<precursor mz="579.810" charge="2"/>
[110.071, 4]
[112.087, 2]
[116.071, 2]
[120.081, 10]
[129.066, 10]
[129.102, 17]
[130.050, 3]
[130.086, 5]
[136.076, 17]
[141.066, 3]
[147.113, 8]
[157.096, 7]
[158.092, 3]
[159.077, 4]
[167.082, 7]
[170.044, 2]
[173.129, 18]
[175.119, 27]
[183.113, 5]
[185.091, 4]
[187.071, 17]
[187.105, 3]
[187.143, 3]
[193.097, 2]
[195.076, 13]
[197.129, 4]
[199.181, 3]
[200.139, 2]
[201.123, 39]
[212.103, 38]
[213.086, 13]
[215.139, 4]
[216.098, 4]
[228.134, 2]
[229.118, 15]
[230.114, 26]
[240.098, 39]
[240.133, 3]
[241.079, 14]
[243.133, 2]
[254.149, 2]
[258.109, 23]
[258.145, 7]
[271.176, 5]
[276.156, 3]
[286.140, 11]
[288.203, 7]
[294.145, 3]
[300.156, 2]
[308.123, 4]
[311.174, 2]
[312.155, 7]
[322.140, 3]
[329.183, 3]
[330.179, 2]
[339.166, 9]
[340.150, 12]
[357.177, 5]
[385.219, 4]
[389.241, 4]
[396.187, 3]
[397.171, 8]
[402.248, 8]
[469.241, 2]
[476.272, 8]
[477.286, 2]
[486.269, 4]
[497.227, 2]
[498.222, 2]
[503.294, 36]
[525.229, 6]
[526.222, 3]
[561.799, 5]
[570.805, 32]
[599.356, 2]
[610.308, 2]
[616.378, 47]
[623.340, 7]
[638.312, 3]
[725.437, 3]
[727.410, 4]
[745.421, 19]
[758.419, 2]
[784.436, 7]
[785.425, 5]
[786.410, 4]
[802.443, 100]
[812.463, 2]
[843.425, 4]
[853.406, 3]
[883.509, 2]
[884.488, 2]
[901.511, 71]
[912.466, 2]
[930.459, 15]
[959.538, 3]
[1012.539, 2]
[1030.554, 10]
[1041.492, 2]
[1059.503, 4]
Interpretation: QEVGEITNLR (99%)
Molecular formula: C48H83N15O18; Theoretical neutral mass: 1157.6041 Da; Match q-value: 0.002
Ion assignments: 112.09 = imm. R-NH3 | 129.10 = int. VG-CO | 157.10 = int. VG | 158.09 = y1-NH3 | 159.08 = int. GE-CO | 175.12 = y1 | 187.07 = int. GE | 187.14 = int. IT-CO | 197.13 = int. IT-H2O | 200.14 = int. NL-CO | 201.12 = int. EV-CO | 215.14 = int. IT | 216.10 = int. TN | 228.13 = int. NL | 229.12 = int. EV | 230.11 = a2 | 240.10 = b2-H2O | 241.08 = b2-NH3 | 243.13 = int. EI | 258.11 = b2 | 271.18 = y2-NH3 | 286.14 = int. EVG | 288.20 = y2 | 300.16 = int. GEI | 329.18 = a3 | 339.17 = b3-H2O | 340.15 = b3-NH3 | 357.18 = b3 | 385.22 = y3-NH3 | 396.19 = b4-H2O | 397.17 = b4-NH3 | 402.25 = y3 | 486.27 = y4-NH3 | 503.29 = y4 | 525.23 = b5-H2O | 570.81 = precursor-H2O++ | 599.36 = y5-NH3 | 616.38 = y5 | 638.31 = b6-H2O | 727.41 = y6-H2O | 745.42 = y6 | 784.44 = y7-H2O | 802.44 = y7 | 853.41 = b8-H2O | 884.49 = y8-NH3 | 901.51 = y8 | 1012.54 = y9-H2O | 1030.55 = y9

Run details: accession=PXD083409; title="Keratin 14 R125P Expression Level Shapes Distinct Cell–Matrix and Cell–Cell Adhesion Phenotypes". The material is from Homo sapiens. Conditions of this sample: material: integrin adhesion complexes from keratinocytes; time: 72 h culture; extract: DTBP-crosslinked integrin adhesion complex isolation, in-gel trypsin digestion. The protease here was trypsin. Which instrument? Q Exactive HF.